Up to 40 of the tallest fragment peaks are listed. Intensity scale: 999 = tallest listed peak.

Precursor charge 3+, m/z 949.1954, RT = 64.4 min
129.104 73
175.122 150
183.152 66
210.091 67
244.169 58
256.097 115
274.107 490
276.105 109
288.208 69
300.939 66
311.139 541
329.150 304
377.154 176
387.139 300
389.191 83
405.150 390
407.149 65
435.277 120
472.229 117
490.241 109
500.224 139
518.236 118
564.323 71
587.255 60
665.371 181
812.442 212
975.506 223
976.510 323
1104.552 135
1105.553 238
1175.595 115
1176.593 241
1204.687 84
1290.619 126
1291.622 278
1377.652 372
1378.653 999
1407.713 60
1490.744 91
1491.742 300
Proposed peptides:
1) VSDVKPGQWLAIYGVGGLGNLALQYAK[Formyl] [outside chance]
Identified fragments:
129.104 73 ?
175.122 150 ?
183.152 66 ?
210.091 67 ?
244.169 58 ?
256.097 115 ?
274.107 490 ?
276.105 109 ?
288.208 69 ?
300.939 66 ?
311.139 541 ?
329.150 304 ?
377.154 176 ?
387.139 300 ?
389.191 83 ?
405.150 390 ?
407.149 65 ?
435.277 120 ?
472.229 117 ?
490.241 109 ?
500.224 139 ?
518.236 118 ?
564.323 71 ?
587.255 60 ?
665.371 181 b7-H2O
812.442 212 ?
975.506 223 ?
976.510 323 ?
1104.552 135 ?
1105.553 238 ?
1175.595 115 ?
1176.593 241 ?
1204.687 84 ?
1290.619 126 ?
1291.622 278 ?
1377.652 372 ?
1378.653 999 ?
1407.713 60 ?
1490.744 91 ?
1491.742 300 ?

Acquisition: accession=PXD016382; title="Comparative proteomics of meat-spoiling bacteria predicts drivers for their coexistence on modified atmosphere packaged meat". Sample conditions: material: bacterial cells; medium: meat simulation medium; time: exponential growth phase. The digest was prepared with trypsin. The mass spectrometer used was Q Exactive HF-X, with HCD as the fragmentation method.